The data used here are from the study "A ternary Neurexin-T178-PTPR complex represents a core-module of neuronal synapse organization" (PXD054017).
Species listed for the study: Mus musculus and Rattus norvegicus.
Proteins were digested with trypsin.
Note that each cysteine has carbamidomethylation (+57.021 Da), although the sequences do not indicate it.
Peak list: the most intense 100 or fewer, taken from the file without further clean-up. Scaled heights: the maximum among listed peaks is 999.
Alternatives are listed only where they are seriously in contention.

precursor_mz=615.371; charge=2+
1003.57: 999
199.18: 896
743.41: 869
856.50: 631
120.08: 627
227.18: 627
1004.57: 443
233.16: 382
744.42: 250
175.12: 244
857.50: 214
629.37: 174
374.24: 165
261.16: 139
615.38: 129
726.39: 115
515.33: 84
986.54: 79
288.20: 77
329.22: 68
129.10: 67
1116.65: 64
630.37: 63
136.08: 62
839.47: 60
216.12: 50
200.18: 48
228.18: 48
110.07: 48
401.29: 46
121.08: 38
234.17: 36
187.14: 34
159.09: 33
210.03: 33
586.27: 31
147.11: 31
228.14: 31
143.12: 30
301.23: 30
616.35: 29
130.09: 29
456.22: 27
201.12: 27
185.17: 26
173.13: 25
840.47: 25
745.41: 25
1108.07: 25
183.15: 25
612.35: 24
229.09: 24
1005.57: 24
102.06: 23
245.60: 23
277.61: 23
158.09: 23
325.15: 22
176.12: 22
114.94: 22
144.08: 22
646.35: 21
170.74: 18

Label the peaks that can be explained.
175.12,y1
288.20,y2
401.29,y3
515.33,y4
629.37,y5
743.41,y6
856.50,y7
1003.57,y8
1116.65,y9
227.18,b2
374.24,b3
158.09,y1-NH3
612.35,y5-NH3
726.39,y6-NH3
839.47,y7-NH3
986.54,y8-NH3
199.18,a2
615.38,prec++
228.14,int LN
229.09,int NN
233.16,int LF-CO
261.16,int LF
456.22,int LNNN
120.08,immonium F
121.08,immonium F M+1
176.12,y1 M+1
200.18,a2 M+1
228.18,b2 M+1
234.17,int LF-CO M+1
744.42,y6 M+1
840.47,y7-NH3 M+1
857.50,y7 M+1
1004.57,y8 M+1
1005.57,y8 M+2

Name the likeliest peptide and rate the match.
1) LLFLNNNLLR (prob. 0.99)

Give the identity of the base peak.
The identity of the m/z 1003.57 peak is y8: the last 8 residues (FLNNNLLR), charge 1+.

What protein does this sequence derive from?
SLIT and NTRK-like protein 2 (Slitrk2, Q810C0, Mus musculus), residues 476 to 485 (other genes whose proteins hold it: 3).